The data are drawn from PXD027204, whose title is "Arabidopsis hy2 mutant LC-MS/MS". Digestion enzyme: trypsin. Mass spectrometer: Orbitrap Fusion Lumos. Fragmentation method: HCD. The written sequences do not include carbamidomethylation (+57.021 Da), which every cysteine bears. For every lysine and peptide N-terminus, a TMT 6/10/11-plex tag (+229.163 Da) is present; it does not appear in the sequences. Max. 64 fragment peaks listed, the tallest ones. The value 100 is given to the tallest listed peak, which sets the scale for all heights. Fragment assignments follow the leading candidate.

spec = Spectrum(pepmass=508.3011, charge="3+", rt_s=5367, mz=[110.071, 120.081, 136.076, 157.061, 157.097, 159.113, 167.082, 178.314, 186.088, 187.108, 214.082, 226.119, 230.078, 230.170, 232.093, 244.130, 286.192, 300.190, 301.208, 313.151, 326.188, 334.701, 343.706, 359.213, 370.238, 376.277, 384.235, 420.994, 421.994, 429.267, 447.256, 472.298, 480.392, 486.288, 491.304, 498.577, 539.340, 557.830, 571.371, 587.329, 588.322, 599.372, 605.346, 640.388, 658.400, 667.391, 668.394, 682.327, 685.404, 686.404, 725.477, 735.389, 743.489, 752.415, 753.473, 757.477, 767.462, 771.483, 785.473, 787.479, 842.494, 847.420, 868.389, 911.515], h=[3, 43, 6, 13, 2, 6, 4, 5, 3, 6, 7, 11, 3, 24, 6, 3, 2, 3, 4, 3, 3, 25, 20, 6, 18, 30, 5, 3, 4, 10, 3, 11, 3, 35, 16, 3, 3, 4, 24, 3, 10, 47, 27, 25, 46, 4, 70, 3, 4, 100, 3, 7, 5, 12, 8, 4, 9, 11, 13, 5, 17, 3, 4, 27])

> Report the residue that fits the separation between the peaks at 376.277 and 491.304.
A difference of 115.027 is observed; it matches aspartate (D), residue mass 115.027.

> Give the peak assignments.
y1	376.28
y2	491.30
y3	605.35
y4	752.42
b1	359.21
b2	472.30
b3	571.37
b4	658.40
b5	771.48
y3-NH3	588.32
y4-NH3	735.39
b4-H2O	640.39
b5-H2O	753.47
a5	743.49
internal-LVS	300.19
imm. F	120.08
intact tag	230.17

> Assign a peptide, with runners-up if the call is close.
ELVSIFNDK (confidence 99%)

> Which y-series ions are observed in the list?
y1, y2, y3 and y4.